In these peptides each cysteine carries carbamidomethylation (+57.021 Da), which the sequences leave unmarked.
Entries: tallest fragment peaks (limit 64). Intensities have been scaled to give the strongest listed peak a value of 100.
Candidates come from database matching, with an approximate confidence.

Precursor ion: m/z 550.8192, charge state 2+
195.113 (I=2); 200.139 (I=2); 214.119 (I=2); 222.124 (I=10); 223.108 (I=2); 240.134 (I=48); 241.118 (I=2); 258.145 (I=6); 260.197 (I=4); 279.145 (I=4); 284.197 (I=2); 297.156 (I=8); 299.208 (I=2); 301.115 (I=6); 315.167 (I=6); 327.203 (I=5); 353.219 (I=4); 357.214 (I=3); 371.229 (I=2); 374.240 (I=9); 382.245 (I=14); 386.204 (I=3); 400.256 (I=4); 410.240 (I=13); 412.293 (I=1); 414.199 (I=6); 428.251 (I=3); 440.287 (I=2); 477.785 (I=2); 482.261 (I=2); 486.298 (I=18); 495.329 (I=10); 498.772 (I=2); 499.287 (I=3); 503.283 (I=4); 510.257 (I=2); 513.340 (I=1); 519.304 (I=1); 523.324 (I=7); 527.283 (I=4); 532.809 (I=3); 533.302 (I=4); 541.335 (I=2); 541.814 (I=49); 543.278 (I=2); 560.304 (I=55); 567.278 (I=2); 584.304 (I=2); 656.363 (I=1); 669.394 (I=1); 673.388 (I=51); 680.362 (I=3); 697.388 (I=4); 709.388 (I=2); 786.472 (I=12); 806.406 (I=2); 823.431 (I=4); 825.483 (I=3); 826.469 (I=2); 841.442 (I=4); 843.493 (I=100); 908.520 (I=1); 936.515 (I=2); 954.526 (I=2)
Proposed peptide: EKGLLGENIK, near certain
Modified residues: none; Elemental formula: C48H85N13O16; Mass error: +0.1 ppm; Explained intensity: 82%; Bonds covered: 9 of 9; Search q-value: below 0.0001; Source protein: NADH dehydrogenase [ubiquinone] 1 alpha subcomplex subunit 13 (CTHT_0049240, G0SB83); Residues: 90-99; Observed mass: 1099.624 Da
Assignments: y2 at 260.197 | y3 at 374.240 | y4 at 503.283 | y5 at 560.304 | y6 at 673.388 | y7 at 786.472 | y8 at 843.493 | y9²⁺ at 486.298 | b2 at 258.145 | b3 at 315.167 | b4 at 428.251 | b5 at 541.335 | b8 at 841.442 | b9 at 954.526 | y3-NH3 at 357.214 | y5-NH3 at 543.278 | y6-NH3 at 656.363 | y8-H2O at 825.483 | y8-NH3 at 826.469 | y9-NH3²⁺ at 477.785 | b2-H2O at 240.134 | b2-NH3 at 241.118 | b3-H2O at 297.156 | b4-H2O at 410.240 | b5-H2O at 523.324 | b7-H2O at 709.388 | b8-H2O at 823.431 | b9-H2O at 936.515 | a4 at 400.256 | a5 at 513.340 | p-H2O²⁺ at 541.814 | int(GLL) at 284.197 | int(KGL) at 299.208 | int(GEN) at 301.115 | int(KGLL) at 412.293 | int(LGEN) at 414.199

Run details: Organism of origin: Thermochaetoides thermophila. Experimental condition: material: purified mitochondrial complex I. Proteins were subjected to digestion with trypsin. Note that the data were acquired on Orbitrap Fusion Lumos with HCD fragmentation.